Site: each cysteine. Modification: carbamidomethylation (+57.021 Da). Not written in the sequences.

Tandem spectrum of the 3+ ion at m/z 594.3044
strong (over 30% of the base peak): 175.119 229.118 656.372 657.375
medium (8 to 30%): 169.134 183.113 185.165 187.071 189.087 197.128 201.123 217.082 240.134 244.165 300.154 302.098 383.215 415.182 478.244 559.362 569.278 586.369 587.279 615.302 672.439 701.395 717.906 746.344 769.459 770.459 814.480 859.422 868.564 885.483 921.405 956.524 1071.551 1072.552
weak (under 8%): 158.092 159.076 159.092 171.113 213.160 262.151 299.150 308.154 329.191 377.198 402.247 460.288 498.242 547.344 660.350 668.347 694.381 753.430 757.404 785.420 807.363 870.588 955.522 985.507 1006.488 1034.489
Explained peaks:
* 158.092 = y1-NH3
* 175.119 = y1
* 201.123 = a2
* 229.118 = b2
* 383.215 = y3
* 498.242 = y4
* 569.278 = y5
* 660.350 = b5
* 668.347 = y6
* 757.404 = b6
* 985.507 = b8
Putative peptide: IDQRFPLDQVADAHR
P(correct): 90%
Modified residues: none
Formula: C77H121N25O24
Precursor mass error: -5.8 ppm
Intensity explained: 20%
Bond coverage: 9 of 14
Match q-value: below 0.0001
Protein's organism: Ruegeria pomeroyi
Neutral mass: 1779.891 Da
Another precursor seems to contribute: SRDIDYGNLMHTAMR (3+), giving y3 377.198, y4 478.244, b5 587.279, y5 615.302, y6 746.344, b7 807.363, y7 859.422, b8 921.405, b9 1034.489

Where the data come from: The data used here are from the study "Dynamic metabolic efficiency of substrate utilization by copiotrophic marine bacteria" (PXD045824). Species in the dataset: Alteromonas macleodii and Ruegeria pomeroyi DSS-3. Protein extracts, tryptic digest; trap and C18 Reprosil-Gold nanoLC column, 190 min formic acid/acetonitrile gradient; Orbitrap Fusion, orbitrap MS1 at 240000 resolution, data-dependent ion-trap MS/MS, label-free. Cleaved with trypsin. Instrument used: Orbitrap Fusion.